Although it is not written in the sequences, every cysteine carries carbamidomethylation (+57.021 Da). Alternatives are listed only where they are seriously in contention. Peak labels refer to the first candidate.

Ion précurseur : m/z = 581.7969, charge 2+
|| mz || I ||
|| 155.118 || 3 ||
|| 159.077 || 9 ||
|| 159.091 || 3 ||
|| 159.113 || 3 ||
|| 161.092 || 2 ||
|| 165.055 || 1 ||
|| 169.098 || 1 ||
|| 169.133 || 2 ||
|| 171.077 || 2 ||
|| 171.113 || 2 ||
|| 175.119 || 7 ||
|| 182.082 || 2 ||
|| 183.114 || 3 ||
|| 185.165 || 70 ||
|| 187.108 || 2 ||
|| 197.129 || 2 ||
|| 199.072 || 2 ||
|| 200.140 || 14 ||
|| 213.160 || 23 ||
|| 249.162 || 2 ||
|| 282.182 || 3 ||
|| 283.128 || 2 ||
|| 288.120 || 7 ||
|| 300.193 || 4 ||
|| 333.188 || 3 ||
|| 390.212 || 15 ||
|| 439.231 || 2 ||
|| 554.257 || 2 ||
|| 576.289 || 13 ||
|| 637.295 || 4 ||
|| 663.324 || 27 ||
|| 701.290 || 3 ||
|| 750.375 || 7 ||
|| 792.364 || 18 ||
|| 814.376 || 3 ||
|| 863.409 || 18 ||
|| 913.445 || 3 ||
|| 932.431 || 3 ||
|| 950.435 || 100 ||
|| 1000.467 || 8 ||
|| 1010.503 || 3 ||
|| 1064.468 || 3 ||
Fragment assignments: internal SA 159.077, Imm-W 159.091, internal VS-CO 159.113, internal VS-H2O 169.098, y1 175.119, a2 185.165, internal VS 187.108, b2 213.160, b3-H2O 282.182, internal SAE 288.120, b3 300.193, y3 333.188, y4 390.212, y5 576.289, y6 663.324, y7 792.364, y8 863.409, b9-H2O 913.445, y9-H2O 932.431, y9 950.435
Putative IDs:
#1 LVSAESWGTGR (confidence 99%)
Monoisotopic mass: 1161.5778 Da | Error: +1.2 ppm | Bond coverage: 8 of 10 | From protein: RL4e, ribosomal protein 4e 60S large ribosomal subunit (RL4e, B8C239) | Precursor neutral mass: 1161.579 Da

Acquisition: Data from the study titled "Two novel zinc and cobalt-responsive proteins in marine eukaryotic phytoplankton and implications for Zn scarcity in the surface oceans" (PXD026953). The sample: organism: Thalassiosira pseudonana; strain: CCMP1335; material: whole cells; treatment: cobalt added (no zinc); time: log phase; medium: EDTA-buffered trace metal seawater medium. The proteins were cleaved with trypsin. MS instrument: Q Exactive.